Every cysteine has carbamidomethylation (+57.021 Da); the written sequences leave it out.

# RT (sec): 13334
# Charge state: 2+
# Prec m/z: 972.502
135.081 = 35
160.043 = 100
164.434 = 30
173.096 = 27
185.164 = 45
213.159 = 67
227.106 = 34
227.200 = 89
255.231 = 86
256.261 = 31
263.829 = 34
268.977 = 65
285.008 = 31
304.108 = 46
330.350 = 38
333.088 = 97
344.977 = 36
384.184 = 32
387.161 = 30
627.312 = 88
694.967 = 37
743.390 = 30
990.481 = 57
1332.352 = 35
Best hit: IVELAEALDSYIPEPER (weak)
Peak identities: y5 at 627.312 | y8 at 990.481 | b2 at 213.159 | y3-NH3 at 384.184 | a2 at 185.164

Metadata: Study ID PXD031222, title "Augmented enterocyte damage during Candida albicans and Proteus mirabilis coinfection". Species in the dataset: Candida albicans and Proteus mirabilis HI4320. The sample: strain: HI4320; medium: KBM cell culture medium; treatment: none (unconditioned medium); time: 5 h. The enzyme used for digestion was trypsin. Measurements were performed with Q Exactive HF as the instrument.